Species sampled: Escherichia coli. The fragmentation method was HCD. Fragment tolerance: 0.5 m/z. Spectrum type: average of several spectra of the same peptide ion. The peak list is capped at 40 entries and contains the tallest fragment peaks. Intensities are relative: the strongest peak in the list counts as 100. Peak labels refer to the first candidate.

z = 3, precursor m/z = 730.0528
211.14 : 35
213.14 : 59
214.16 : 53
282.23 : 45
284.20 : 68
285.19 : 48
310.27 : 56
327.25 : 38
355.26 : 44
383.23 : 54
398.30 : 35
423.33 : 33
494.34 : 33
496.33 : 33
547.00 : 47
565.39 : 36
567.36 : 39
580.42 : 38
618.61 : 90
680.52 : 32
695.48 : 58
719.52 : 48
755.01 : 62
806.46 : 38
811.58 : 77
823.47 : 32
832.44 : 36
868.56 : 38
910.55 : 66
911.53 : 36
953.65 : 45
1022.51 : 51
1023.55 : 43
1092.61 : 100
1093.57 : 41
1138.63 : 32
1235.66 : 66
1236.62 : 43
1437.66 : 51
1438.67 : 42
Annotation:
* 496.33 = y4
* 567.36 = y5
* 284.20 = y5++
* 695.48 = y6
* 823.47 = y7
* 910.55 = y8
* 1138.63 = y10
* 1235.66 = y11
* 618.61 = y11++
* 755.01 = y14++
* 310.27 = b3
* 423.33 = b4
* 494.34 = b5
* 565.39 = b6
* 680.52 = b7
* 953.65 = b10
* 811.58 = b16++
* 282.23 = a3
* 806.46 = b9-H2O or y7-NH3
* 911.53 = y8 M+1
* 1236.62 = y11 M+1
Suggested sequence: PVILAADGSEPDLSQQAL[Label:13C(6)]TEK
Est. probability: 99%
Not ruled out: none
Elemental formula: C88[13C]6H156N24O35 | Calculated monoisotopic mass: 2187.1366 Da | Bonds covered: 12 of 20 | Protein: Leucine--tRNA ligase (leuS, P07813) | Location: 358-378 | Order not fixed by the main ion series: P1-I3, G8-E10, D12-L13, L18-K21